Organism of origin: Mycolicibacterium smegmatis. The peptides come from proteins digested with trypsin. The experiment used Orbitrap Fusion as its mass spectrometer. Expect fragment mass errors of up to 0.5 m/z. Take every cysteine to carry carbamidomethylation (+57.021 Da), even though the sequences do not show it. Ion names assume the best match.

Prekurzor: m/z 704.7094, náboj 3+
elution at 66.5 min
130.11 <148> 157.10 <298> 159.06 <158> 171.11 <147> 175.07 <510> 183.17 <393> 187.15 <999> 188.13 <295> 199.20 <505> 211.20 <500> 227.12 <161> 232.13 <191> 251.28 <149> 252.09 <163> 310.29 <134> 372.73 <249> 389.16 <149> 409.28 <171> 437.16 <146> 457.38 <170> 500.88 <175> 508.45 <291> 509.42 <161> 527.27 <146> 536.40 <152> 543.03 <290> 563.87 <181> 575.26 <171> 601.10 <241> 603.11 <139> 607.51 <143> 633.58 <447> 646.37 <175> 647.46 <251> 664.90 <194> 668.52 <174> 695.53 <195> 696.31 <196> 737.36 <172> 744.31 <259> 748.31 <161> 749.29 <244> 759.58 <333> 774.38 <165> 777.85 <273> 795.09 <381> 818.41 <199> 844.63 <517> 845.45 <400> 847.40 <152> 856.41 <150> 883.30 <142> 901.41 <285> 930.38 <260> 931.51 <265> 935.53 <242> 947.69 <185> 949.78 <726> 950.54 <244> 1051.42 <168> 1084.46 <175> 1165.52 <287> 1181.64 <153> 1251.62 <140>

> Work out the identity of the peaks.
y1+ 175.07; y3+ 389.16; y4+ 536.40; y5+ 607.51; y6+ 744.31; y6++ 372.73; y7+ 930.38; y10+ 1251.62; y12++ 759.58; y13++ 795.09; y14++ 844.63; y15++ 901.41; y15+++ 601.10; y16++ 949.78; y16+++ 633.58; y1-H2O+ 157.10; a2+ 187.15; imm W 159.06

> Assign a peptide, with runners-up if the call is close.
{"TLPLVAEHAHIWHAFVDR": "confident"}

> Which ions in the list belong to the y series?
y1, y3, y4, y5, y6, y7, y10, y12, y13, y14, y15 and y16.